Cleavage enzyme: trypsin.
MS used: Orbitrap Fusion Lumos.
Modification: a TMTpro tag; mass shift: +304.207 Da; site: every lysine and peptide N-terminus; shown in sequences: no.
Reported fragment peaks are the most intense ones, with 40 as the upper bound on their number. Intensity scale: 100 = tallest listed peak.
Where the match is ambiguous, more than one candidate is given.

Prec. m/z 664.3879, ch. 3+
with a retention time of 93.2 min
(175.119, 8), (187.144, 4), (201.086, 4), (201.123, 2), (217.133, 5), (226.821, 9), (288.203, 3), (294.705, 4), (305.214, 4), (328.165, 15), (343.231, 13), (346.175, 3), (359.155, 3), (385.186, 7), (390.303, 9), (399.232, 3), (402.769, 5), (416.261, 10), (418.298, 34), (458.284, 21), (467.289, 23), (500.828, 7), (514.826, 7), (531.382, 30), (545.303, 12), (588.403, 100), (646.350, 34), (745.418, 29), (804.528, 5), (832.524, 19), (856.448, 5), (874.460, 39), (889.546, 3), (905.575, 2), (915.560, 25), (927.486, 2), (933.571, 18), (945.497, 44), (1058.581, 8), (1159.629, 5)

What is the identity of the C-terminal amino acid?
R = arginine.

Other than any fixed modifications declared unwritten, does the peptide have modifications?
No modification to report.

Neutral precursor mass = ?
With 1.00728 as the proton mass, (m/z − 1.00728) × 3 = 1990.142 Da.

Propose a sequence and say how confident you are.
ILGPFTLAEVTEQLR
Probability correct: 99%

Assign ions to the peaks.
- b3, 588.403
- y8, 945.497
- y7, 874.460
- b1, 418.298
- y5, 646.350
- b2, 531.382
- y6, 745.418
- b6-18, 915.560
- b5, 832.524
- b6, 933.571
- internal PFT-18, 328.165
- y4, 545.303
- y3, 416.261
- a1, 390.303
- y1, 175.119
- y9, 1058.581
- y7-18, 856.448
- y10, 1159.629
- a5, 804.528
- internal AE, 201.086
- intact tag, 305.214
- y2, 288.203
- internal TEQ, 359.155
- internal PFT, 346.175
- y3-17, 399.232
- a6, 905.575
- y8-18, 927.486
- internal VT, 201.123

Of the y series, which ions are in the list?
y1, y2, y3, y4, y5, y6, y7, y8, y9 and y10.

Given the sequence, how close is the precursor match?
Theoretical m/z 664.3881; mass error -0.2 ppm.